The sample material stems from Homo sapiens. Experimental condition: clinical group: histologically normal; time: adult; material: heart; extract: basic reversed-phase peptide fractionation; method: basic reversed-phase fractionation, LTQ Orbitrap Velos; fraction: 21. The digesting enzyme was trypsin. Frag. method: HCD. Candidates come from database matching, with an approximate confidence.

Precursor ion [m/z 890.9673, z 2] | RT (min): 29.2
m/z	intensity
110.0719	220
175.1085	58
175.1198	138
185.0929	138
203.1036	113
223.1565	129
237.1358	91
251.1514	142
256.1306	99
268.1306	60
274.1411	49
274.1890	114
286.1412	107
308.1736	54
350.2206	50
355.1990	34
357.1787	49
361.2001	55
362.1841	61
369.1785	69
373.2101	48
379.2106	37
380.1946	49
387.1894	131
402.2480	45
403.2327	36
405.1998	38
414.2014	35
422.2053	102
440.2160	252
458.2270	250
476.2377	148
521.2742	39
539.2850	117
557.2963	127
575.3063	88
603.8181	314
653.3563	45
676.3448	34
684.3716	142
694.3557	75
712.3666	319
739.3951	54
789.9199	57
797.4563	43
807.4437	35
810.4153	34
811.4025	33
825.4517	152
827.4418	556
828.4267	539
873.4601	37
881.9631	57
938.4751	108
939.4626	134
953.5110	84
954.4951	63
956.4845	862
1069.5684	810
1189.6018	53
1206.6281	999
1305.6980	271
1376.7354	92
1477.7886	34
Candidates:
#1 TTTTAVHIQPAQ(+0.98)EQVR (0.55)
#2 TTTTAVHIQPAQEQ(+0.98)VR (0.40)
The site of the modification is ambiguous.
Neutral mass: 1779.920 Da
Assignments, assuming the first:
110.07  Imm-H
175.11  a2
175.12  y1
185.09  b2-18
203.10  b2
223.16  internal-HI-28
237.14  internal-VH
251.15  internal-HI
256.13  internal-TTA-18
274.14  internal-TTA
274.19  y2
286.14  b3-18
308.17  internal-AVH
350.22  internal-VHI
357.18  internal-EQV
373.21  internal-TTAV
379.21  internal-HIQ
387.19  b4-18
402.25  y3
405.20  b4
458.23  b5-18
476.24  b5
557.30  b6-18
575.31  b6
603.82  y10(2+)
653.36  y11(2+)
684.37  a7
694.36  b7-18
712.37  b7
739.40  y13(2+)
789.92  y14(2+)
797.46  a8
807.44  b8-18
810.42  y7-18
811.40  y7-17
825.45  b8
828.43  y7
881.96  precursor-18(2+)
938.48  y8-18
939.46  y8-17
953.51  b9
956.48  y8
1069.57  y9
1189.60  y10-17
1206.63  y10
1305.70  y11
1376.74  y12
1477.79  y13